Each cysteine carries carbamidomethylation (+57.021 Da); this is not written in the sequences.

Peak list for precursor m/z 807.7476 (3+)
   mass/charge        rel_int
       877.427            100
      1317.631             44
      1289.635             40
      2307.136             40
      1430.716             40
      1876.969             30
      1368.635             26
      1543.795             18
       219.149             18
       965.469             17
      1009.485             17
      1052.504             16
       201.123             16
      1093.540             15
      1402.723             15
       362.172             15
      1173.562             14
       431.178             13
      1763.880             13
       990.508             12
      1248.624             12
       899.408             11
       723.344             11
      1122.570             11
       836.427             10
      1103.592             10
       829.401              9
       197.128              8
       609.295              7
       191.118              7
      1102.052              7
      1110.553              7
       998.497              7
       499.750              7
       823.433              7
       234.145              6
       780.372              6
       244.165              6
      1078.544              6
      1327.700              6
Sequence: SIIPFAVVGSENEIEINGETFR
Certainty: 0.90
Elemental formula: C108H169N27O36; Theoretical neutral mass: 2420.2224 Da; Cleavages seen: 6 of 21; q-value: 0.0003; Protein's organism: Saccharomyces cerevisiae; Measured neutral mass: 2420.221 Da; Residues the ladder does not order: S1-I2, I3-E13, G18-R22
Identified fragments: 609.295: y5, 723.344: y6 +N, 362.172: y6^2+, 836.427: y7 +I, 965.469: y8 +E, 1078.544: y9 +I, 201.123: b2 +SI, 1102.052: y20-H2O^2+

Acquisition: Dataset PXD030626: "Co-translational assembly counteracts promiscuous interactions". The sample material stems from Saccharomyces cerevisiae. The protein sample was treated with trypsin for digestion. The experiment used Orbitrap Fusion Lumos as its mass spectrometer. Fragment m/z values are singly charged equivalents where a charge could be assigned, and as recorded otherwise.